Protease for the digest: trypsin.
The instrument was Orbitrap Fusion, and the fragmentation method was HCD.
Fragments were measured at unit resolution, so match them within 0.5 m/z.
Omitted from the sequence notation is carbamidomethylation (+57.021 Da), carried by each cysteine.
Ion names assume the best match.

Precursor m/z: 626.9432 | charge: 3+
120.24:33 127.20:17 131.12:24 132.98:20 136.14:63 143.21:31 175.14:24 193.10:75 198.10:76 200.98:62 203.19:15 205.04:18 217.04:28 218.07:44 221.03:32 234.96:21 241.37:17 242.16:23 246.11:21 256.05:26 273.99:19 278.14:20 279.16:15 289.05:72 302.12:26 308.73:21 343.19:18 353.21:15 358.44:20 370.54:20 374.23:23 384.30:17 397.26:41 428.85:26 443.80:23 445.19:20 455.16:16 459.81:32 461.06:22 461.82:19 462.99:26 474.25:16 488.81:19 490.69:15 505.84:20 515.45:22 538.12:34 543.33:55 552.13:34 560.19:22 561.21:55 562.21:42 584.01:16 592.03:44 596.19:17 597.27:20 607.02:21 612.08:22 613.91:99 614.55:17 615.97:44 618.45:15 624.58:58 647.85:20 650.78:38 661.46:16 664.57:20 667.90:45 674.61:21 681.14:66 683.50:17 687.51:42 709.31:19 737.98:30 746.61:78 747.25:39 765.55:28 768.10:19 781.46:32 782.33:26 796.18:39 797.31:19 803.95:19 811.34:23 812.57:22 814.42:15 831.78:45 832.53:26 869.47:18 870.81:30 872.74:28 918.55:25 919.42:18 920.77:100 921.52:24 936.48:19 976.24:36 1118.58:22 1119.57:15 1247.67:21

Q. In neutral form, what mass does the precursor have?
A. 1877.808 Da, calculated as (m/z − 1.00728) × 3.

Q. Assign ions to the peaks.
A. y1 at 175.14 | y6 at 781.46 | y7 at 918.55 | y7 2+ at 459.81 | y9 at 1118.58 | y9 2+ at 560.19 | y10 at 1247.67 | y10 2+ at 624.58 | y11 2+ at 681.14 | y12 2+ at 746.61 | y13 2+ at 796.18 | y14 2+ at 831.78 | b2 at 218.07 | b3 at 289.05 | y7 isotope at 919.42 | y9 isotope at 1119.57

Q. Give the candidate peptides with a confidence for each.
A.
1. GCAVMIEAEHLCMAMR [confident]